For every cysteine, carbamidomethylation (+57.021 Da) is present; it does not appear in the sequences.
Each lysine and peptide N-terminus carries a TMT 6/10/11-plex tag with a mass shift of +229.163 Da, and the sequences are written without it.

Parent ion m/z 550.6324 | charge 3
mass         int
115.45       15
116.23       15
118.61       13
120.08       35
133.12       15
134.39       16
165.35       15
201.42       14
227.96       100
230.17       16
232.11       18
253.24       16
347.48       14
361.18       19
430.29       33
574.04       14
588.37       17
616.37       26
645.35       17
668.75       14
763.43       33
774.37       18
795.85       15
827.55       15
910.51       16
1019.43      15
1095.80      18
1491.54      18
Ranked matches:
1) LSWFLGQIDEGR (0.90)
Calculated mass: 1648.8776 Da; Bond coverage: 5 of 11; Neutral mass: 1648.875 Da; Order taken from the database: L1-S2, G6-D9, E10-R12
Annotation: imm. F at 120.08; b2+ at 430.29; b4+ at 763.43; b3+ at 616.37; y3+ at 361.18; y7+ at 774.37; a3+ at 588.37; cleaved tag at 230.17

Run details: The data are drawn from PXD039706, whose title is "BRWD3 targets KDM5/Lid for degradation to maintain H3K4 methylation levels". The analysed material came from Drosophila melanogaster. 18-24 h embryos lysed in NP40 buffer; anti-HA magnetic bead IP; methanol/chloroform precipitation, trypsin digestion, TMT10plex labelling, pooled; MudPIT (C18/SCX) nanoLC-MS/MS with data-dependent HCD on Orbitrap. Recorded for this sample: material: embryos; time: 18-24 h after egg laying; extract: anti-HA immunoprecipitation; mixed conditions: BRWD3-HA IP and Oregon-R control IP, 3 replicates each. The digest was prepared with trypsin. Which instrument and fragmentation? Orbitrap Fusion and HCD.